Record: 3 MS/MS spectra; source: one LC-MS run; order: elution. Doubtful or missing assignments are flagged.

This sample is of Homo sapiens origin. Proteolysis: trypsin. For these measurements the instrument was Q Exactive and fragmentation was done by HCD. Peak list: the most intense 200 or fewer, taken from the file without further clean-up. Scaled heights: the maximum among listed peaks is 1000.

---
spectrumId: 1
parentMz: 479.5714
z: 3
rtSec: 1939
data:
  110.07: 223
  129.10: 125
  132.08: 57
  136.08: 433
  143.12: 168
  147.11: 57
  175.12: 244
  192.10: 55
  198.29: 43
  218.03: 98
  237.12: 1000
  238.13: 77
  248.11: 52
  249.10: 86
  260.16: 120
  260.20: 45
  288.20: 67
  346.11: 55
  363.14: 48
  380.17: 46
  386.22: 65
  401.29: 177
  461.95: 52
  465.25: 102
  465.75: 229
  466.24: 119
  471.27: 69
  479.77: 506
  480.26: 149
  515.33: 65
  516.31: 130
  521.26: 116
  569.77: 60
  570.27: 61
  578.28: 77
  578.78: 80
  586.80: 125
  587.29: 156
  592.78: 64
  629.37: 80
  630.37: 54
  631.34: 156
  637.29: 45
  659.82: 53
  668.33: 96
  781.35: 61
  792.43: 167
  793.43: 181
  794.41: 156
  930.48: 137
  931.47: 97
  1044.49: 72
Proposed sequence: TYNQHYNN[Deamidated]LLR (prob. 0.85); or TYNQHYN[Deamidated]NLLR (prob. 0.15)
Same sequence; the site is what is uncertain.
Modifications: deamidation on N8 | Molecular formula: C63H93N19O20 | Calculated monoisotopic mass: 1435.6844 Da
Interpreted peaks under the best match:
* 175.12 = y1+ +R
* 288.20 = y2+ +L
* 401.29 = y3+ +L
* 516.31 = y4+ +N[Deamidated]
* 630.37 = y5+ +N
* 793.43 = y6+ +Y
* 930.48 = y7+ +H
* 465.75 = y7++
* 586.80 = y9++ +NQ
* 668.33 = y10++ +Y
* 521.26 = y8-NH3++
* 578.28 = y9-NH3++
* 237.12 = a2+
* 380.17 = int(NQH)
* 110.07 = immonium H
* 136.08 = immonium Y
* 238.13 = a2+ 13C
* 587.29 = y9++ 13C

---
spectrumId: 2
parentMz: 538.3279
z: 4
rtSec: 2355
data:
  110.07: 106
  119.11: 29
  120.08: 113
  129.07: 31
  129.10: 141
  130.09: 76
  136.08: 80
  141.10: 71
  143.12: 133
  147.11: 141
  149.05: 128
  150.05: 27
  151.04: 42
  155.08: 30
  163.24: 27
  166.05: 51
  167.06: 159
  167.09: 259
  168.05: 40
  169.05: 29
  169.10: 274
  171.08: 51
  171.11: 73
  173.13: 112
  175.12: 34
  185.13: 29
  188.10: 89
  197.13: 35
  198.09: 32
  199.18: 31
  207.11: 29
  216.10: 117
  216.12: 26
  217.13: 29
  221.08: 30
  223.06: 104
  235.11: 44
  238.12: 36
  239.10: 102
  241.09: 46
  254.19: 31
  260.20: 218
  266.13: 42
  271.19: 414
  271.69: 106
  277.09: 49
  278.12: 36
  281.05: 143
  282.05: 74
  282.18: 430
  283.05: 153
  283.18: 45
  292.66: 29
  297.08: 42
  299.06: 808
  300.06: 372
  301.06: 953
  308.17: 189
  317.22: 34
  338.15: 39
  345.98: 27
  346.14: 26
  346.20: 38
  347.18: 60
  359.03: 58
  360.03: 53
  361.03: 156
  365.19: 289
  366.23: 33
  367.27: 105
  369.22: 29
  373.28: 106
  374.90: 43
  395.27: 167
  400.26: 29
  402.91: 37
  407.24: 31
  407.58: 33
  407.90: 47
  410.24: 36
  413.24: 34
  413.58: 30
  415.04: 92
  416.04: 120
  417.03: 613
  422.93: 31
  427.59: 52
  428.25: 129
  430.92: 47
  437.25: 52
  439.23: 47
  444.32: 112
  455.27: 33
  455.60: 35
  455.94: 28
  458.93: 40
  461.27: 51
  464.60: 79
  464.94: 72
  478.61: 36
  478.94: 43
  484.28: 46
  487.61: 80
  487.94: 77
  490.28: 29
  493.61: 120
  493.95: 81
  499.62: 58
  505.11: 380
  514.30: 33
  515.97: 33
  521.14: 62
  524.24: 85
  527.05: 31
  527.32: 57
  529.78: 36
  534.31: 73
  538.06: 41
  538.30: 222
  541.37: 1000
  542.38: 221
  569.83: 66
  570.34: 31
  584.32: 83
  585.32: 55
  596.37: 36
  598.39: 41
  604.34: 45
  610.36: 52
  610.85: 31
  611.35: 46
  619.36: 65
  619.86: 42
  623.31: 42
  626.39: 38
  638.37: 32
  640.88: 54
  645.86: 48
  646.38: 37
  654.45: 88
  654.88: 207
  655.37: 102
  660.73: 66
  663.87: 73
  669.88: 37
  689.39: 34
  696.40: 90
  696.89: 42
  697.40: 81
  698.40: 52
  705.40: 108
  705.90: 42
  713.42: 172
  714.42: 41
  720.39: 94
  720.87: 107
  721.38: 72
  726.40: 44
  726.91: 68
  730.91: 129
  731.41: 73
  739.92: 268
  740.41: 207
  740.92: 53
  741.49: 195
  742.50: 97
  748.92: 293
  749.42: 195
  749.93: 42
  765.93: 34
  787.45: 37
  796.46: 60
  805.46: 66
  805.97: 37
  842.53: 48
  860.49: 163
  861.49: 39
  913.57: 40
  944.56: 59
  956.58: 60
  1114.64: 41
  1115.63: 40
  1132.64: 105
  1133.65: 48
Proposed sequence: VAH[Carbamidomethyl]PIRPKPPSATSIPAILK (prob. 0.60); or VAHPIRPK[Carbamidomethyl]PPSATSIPAILK (prob. 0.10)
Same sequence; the site is what is uncertain.
Interpreted peaks under the best match:
* 147.11 = y1+ +K
* 260.20 = y2+ +L
* 373.28 = y3+ +I
* 444.32 = y4+ +A
* 541.37 = y5+ +P
* 271.19 = y5++
* 654.45 = y6+ +I
* 741.49 = y7+ +S
* 842.53 = y8+ +T
* 913.57 = y9+ +A
* 660.73 = y18+++
* 171.11 = b2+ +VA
* 365.19 = b3+ +H[Carbamidomethyl]
* 956.58 = b8+
* 527.32 = b9++ +P
* 619.36 = b11++ +PS
* 413.24 = b11+++
* 654.88 = b12++ +A
* 705.40 = b13++ +T
* 748.92 = b14++ +S
* 499.62 = b14+++
* 805.46 = b15++ +I
* 129.10 = y1-H2O+
* 130.09 = y1-NH3+
* 347.18 = b3-H2O+
* 713.42 = b6-H2O+
* 610.36 = b11-H2O++
* 610.85 = b11-NH3++
* 696.40 = b13-H2O++
* 739.92 = b14-H2O++
* 796.46 = b15-H2O++
* 143.12 = a2+
* 282.18 = int(IPA)
* 395.27 = int(IPAI)
* 410.24 = int(KPPS)
* 110.07 = immonium H
* 271.69 = y5++ 13C
* 283.18 = int(IPA) 13C
* 413.58 = b11+++ 13C
* 542.38 = y5+ 13C
* 611.35 = b11-NH3++ 13C
* 655.37 = b12++ 13C
* 696.89 = b13-H2O++ 13C
* 705.90 = b13++ 13C
* 714.42 = b6-H2O+ 13C
* 740.41 = b14-H2O++ 13C
* 742.50 = y7+ 13C
* 749.42 = b14++ 13C
* 749.93 = b14++ 13C2

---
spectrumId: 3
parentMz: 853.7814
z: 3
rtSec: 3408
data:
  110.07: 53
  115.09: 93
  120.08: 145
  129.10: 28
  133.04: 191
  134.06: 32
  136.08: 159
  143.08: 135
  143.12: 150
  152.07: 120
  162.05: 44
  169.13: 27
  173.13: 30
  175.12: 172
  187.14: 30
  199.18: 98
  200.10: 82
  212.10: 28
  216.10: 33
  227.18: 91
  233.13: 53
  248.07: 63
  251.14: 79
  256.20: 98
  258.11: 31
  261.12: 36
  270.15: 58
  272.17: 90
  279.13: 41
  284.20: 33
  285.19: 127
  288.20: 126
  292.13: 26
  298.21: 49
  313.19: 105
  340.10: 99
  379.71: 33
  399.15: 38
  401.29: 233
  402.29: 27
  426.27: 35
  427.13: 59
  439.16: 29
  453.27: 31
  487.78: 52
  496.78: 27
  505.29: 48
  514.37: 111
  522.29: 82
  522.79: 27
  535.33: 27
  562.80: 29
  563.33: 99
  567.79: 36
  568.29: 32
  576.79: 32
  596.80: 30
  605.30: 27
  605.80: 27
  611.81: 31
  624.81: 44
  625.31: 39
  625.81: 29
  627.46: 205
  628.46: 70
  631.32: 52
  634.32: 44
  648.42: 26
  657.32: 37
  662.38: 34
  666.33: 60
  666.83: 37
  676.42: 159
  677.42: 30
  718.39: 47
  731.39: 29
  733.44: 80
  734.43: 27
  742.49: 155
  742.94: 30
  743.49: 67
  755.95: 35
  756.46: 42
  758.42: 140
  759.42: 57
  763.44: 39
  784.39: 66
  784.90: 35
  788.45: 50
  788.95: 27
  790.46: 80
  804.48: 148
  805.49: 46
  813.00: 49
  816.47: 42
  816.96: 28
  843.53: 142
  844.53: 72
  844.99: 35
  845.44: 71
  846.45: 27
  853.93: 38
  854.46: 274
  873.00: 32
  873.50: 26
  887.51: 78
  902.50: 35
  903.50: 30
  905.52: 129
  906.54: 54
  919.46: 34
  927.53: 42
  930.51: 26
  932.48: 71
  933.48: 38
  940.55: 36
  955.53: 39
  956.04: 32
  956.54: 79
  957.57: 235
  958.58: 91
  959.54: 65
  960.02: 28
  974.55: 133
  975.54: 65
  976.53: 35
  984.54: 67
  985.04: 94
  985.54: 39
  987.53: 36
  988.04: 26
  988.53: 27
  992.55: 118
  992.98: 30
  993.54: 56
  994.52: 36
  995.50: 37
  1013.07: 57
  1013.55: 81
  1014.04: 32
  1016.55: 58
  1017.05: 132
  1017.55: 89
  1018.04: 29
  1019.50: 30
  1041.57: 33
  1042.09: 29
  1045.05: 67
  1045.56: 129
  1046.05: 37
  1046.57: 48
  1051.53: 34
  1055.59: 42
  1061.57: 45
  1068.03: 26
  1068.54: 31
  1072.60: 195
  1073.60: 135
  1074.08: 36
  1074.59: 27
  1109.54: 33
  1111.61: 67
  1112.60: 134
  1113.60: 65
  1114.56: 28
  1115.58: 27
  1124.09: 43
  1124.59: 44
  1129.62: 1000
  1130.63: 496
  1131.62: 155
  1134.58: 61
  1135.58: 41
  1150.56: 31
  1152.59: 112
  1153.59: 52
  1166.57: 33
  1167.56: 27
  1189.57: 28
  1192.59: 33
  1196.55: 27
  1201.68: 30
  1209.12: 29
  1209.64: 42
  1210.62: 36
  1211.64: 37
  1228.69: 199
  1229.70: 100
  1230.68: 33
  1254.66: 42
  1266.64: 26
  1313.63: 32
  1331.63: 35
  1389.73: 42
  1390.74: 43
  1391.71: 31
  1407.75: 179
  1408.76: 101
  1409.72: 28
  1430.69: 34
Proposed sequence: none found